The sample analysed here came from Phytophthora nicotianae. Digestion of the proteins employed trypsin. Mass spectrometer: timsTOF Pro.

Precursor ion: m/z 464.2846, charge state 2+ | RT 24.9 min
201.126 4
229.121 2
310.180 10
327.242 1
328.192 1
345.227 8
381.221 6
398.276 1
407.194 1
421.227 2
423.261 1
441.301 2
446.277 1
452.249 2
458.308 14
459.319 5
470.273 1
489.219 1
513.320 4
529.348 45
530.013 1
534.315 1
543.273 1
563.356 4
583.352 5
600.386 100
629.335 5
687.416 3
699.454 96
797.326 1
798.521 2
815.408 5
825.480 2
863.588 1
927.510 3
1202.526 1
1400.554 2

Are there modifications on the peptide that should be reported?
None to report.

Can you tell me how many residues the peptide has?
A total of 9 residues.

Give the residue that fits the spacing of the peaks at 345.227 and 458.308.
That is a gap of 113.081, so it matches leucine or isoleucine (L/I) (residue mass 113.084).

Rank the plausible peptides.
EVVAALGLR (near certain, 99%)

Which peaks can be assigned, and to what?
201.126 is a2; 229.121 is b2; 310.180 is b3-H2O; 328.192 is b3; 345.227 is y3; 381.221 is b4-H2O; 452.249 is b5-H2O; 458.308 is y4; 529.348 is y5; 583.352 is b6; 600.386 is y6; 699.454 is y7; 798.521 is y8

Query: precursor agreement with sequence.
Compared with the calculated m/z (464.2847), the error amounts to -0.3 ppm.

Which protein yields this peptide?
Ribosomal protein S15 (L914_02242, W2JRA5), residues 173 to 181; number of other genes with the same peptide: 1.